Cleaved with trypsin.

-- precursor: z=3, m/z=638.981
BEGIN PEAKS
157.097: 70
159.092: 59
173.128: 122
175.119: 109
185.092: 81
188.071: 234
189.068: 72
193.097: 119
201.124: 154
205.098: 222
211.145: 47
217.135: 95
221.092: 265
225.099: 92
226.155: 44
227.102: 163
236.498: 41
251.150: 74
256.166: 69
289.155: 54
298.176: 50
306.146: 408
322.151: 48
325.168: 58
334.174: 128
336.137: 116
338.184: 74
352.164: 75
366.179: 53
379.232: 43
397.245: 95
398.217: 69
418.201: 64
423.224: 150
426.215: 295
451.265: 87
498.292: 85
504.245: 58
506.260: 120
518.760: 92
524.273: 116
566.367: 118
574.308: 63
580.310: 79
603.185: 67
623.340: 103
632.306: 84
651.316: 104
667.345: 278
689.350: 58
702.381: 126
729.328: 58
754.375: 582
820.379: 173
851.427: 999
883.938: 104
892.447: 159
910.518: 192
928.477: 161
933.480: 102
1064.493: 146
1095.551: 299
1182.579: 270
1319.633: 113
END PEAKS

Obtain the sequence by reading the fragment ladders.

The precursor appears at m/z 638.981 with charge 3+; its neutral mass is 1913.921 Da.

From the C-terminus, the y series, with water plus one proton (19.018) as its origin:
y1 175.119: +156.101 = R
y2 338.184: +163.065 = Y
y3 451.265: +113.081 = L/I
y4 580.310: +129.045 = E
y5 667.345: +87.035 = S
y6 754.375: +87.030 = S
y7 851.427: +97.052 = P
y9 1095.551: +244.124 = possibly F + P, or L/I + M
y10 1182.579: +87.028 = S
y11 1319.633: +137.054 = H
Gap from the last y ion to MH+: 595.30 = residues not identified by this step

The b ladder begins at 1.007 (a proton) and is read from the N-terminus:
b2 189.068: +188.061 = possibly G + M, or S + T
b3 336.137: +147.069 = F
b(n) 820.379: +484.242 = residues not identified by this step
b(n) 1064.493: +244.114 = possibly F + P, or L/I + M

b 336.137 plus y 1319.633 differs from the neutral mass plus two protons by 260.17 = possibly F + L/I

That gives (188.061 Da)F(260.17 Da)HS(244.114 Da)PSSELYR; these steps do not settle the rest. Mass does not tell L from I, so L stands for either.

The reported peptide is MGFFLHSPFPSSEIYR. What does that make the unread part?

MG weighs 188.062, for the gap of 188.061.
FL weighs 260.152, for the gap of 260.17.
PF weighs 244.121, for the gap of 244.114.
Whole peptide: calculated 1913.913 Da, measured 1913.921.

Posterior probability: 99%
Labelled peaks: 157.097 is int SP-CO; 175.119 is y1; 185.092 is int SP; 189.068 is b2; 205.098 is int GF; 225.099 is int HS; 251.150 is int LH; 322.151 is int HSP; 325.168 is y5-H2O(2+); 334.174 is y5(2+); 336.137 is b3; 338.184 is y2; 352.164 is int GFF; 398.217 is int FLH; 426.215 is y7(2+); 451.265 is y3; 580.310 is y4; 651.316 is y11-H2O(2+); 667.345 is y5; 754.375 is y6; 820.379 is b7; 851.427 is y7; 883.938 is y15-NH3(2+); 892.447 is y15(2+); 1064.493 is b9; 1095.551 is y9; 1182.579 is y10; 1319.633 is y11